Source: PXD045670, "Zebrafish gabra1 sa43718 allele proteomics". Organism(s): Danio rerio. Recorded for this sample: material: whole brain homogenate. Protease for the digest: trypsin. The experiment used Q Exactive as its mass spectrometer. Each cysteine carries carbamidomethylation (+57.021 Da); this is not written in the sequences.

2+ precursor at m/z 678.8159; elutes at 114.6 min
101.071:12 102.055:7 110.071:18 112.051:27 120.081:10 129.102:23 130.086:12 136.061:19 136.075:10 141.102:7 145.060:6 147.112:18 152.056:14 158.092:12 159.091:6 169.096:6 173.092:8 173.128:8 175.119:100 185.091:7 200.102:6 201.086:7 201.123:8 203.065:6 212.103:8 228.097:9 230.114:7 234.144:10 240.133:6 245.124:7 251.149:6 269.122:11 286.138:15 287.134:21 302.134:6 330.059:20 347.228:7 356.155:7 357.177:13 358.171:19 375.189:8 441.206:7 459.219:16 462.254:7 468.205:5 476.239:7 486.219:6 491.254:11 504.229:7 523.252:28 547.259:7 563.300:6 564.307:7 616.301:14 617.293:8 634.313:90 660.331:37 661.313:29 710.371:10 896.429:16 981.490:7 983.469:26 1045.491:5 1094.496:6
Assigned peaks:
147.112 → y1 +K
234.144 → y2 +S
347.228 → y3 +L
462.254 → y4 +D
563.300 → y5 +T
710.371 → y6 +F
896.429 → y8 +GE
983.469 → y9 +S
145.060 → b2 +SG
129.102 → y1-18
130.086 → y1-17
1094.496 → y10-17
547.259 → y10-18(2+)
228.097 → b3-18
356.155 → b4-18
101.071 → imm. Q
102.055 → imm. E
120.081 → imm. F
Candidate: SGTQSGEFTDLSK
Confidence in the match: very high, 99%
Mods: none | Monoisotopic mass: 1355.6205 Da | Precursor error: -2.4 ppm | Share of listed intensity explained: 22% | Cleavages seen: 9 of 12 | Taxon: Danio rerio | Measured neutral mass: 1355.617 Da | Order taken from the database: S1-G2, T3-Q4, G6-E7